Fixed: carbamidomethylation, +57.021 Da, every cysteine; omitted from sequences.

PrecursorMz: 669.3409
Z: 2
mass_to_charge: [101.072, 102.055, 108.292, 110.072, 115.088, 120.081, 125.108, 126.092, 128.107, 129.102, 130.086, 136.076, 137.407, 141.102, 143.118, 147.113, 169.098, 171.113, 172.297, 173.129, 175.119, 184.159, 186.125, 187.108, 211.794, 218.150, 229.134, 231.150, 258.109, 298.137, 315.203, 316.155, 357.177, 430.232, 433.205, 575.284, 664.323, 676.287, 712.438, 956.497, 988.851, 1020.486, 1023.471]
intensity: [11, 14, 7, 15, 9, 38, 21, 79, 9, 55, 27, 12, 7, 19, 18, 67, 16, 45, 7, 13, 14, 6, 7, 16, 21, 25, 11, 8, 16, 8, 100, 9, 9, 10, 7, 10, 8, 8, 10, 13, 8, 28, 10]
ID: (ac)-KFDAAVSFDPAK
Reliability: 85%
Mods: acetylation on the N-terminus
Elemental formula: C62H92N14O19
Calculated mass: 1336.6663 Da
Precursor error: +0.7 ppm
Matched intensity: 61%
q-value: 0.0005
Protein's organism: Cupriavidus necator
Order not shown by the fragments: S7-F8
Peak annotations:
147.113 → y1
218.150 → y2
315.203 → y3
430.232 → y4
664.323 → y6
1020.486 → y10
171.113 → b1
433.205 → b3
575.284 → b5
1023.471 → b9
129.102 → y1-H2O
130.086 → y1-NH3
143.118 → a1
141.102 → int. PA-CO
169.098 → int. PA
187.108 → int. VS
258.109 → int. DAA
357.177 → int. DAAV
120.081 → immonium F

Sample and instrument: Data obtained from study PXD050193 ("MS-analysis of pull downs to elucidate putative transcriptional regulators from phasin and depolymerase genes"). Organism of origin: Cupriavidus necator H16. Digestion protease: trypsin. The measurements were made on Q Exactive HF. Fragment peaks have been charge-reduced to 1+ wherever their charge could be determined.